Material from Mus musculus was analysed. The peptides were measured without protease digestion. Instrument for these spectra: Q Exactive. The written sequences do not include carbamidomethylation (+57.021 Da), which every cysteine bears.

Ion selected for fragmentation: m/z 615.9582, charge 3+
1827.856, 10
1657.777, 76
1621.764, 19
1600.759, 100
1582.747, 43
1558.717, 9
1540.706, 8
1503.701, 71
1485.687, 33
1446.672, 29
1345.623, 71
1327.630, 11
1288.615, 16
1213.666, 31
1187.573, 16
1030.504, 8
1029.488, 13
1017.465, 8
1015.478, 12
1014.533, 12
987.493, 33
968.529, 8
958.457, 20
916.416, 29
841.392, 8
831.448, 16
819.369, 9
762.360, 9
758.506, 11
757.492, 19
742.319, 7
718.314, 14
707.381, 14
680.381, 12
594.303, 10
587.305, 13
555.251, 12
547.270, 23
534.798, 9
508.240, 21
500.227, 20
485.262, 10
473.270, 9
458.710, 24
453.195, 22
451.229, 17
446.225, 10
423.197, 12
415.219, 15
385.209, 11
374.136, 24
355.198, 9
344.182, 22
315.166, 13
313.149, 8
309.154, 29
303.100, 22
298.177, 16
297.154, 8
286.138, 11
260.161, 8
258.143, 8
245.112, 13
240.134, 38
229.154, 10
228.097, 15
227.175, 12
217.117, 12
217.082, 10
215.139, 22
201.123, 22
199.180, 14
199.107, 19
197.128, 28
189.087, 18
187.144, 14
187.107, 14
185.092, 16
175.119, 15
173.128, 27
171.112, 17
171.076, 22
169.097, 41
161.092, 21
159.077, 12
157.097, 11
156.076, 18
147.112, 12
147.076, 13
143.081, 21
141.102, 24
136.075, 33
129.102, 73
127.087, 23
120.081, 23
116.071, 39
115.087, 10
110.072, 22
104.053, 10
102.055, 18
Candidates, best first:
1. STGPGTGTGTAYDRKDYV: 0.99
Calculated monoisotopic mass: 1844.8541 Da
Mass error: -0.7 ppm
Matched intensity: 31%
Cleavages seen: 10 of 17
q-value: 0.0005
From protein: Claudin-3 (Cldn3, Q9Z0G9)
Taxon: Mus musculus
Neutral mass: 1844.853 Da
Order not fixed by the main ion series: S1-T2, G9-T10, Y12-D13, R14-V18
Assignments: 136.08 imm(Y) | 161.09 a2 | 171.08 b2-H2O | 189.09 b2 | 228.10 b3-H2O | 313.15 int(TGPG) | 680.38 y5 | 958.46 y7 | 1029.49 y8 | 1187.57 y10 | 1288.62 y11 | 1327.63 y12-H2O | 1345.62 y12 | 1446.67 y13 | 1485.69 y14-H2O | 1503.70 y14 | 1582.75 y15-H2O | 1600.76 y15 | 1657.78 y16